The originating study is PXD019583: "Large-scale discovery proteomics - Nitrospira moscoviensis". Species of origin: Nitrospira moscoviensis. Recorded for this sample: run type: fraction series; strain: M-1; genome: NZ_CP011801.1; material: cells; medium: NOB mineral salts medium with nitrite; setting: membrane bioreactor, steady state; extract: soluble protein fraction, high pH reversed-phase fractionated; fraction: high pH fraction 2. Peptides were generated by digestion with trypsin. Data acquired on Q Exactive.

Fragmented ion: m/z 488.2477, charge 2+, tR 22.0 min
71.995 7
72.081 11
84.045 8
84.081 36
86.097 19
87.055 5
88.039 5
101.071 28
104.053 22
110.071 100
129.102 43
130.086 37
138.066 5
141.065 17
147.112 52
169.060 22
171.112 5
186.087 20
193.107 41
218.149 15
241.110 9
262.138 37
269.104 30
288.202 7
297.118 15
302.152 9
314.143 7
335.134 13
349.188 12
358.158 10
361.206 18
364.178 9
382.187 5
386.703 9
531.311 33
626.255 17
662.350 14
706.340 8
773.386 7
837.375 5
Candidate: ANQMGLVDK
Probability correct: 0.99
Calculated mass: 974.4855 Da
Matched intensity: 60%
Backbone bonds with an ion: 6 of 8
From protein: Transcription termination/antitermination protein NusG (nusG, A0A0K2G9J3)
Observed mass: 974.481 Da
Labelled peaks: y1+ at 147.112, y2+ at 262.138, y3+ at 361.206, y5+ at 531.311, y6+ at 662.350, b2+ at 186.087, b3+ at 314.143, y1-H2O+ at 129.102, y1-NH3+ at 130.086, y7-NH3+ at 773.386, y7-H2O++ at 386.703, b2-NH3+ at 169.060, b3-NH3+ at 297.118, GL internal at 171.112, MGL internal at 302.152, Imm-V at 72.081, Imm-Q-NH3 at 84.045, Imm-K-NH3 at 84.081, Imm-L/I at 86.097, Imm-N at 87.055, Imm-D at 88.039, Imm-Q at 101.071, Imm-M at 104.053
Likely also present: HMLEDMAK, 2+, precursor 487.72. Ions: y2+ at 218.149, b2+ at 269.104, y3+ at 349.188, b3+ at 382.187, b5+ at 626.255, y6+ at 706.340, y7+ at 837.375